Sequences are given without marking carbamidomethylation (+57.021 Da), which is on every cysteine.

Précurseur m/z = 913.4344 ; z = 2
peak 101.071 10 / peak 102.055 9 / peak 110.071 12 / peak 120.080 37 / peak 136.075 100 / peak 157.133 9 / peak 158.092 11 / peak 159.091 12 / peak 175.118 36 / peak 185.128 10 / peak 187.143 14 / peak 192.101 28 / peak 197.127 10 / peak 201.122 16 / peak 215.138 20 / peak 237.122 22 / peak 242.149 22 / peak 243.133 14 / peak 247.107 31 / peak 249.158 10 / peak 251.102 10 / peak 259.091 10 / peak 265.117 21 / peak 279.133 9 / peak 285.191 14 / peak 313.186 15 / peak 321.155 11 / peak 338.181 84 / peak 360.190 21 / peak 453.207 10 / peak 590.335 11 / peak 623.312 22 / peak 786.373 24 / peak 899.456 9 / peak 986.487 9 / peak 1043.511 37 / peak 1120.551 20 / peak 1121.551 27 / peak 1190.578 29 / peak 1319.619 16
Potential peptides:
1. YTIEEFGSLYGLDYR, 99%
PTMs: none; Formula: C85H120N18O27; Precursor mass error: -1.5 ppm; Intensity explained: 74%; Backbone bonds with an ion: 11 of 14; Protein match: inorganic diphosphatase (bma-pyp-1, A0A0H5S079); Neutral mass: 1824.854 Da
Fragment matches: y1 175.118 | y2 338.181 | y3 453.207 | y5 623.312 | y6 786.373 | y7 899.456 | y8 986.487 | y9 1043.511 | y10 1190.578 | y11 1319.619 | b2 265.117 | y1-NH3 158.092 | y2-NH3 321.155 | b2-H2O 247.107 | b3-H2O 360.190 | a2 237.122 | TI-CO internal 187.143 | TI-H2O internal 197.127 | SL internal 201.122 | TI internal 215.138 | IE internal 243.133 | EE internal 259.091 | immonium E 102.055 | immonium F 120.080 | immonium Y 136.075

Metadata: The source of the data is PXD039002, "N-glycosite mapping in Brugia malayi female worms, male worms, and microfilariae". Sample organism: Brugia malayi. The proteins had been digested by trypsin. Data were collected with HCD fragmentation on Q Exactive.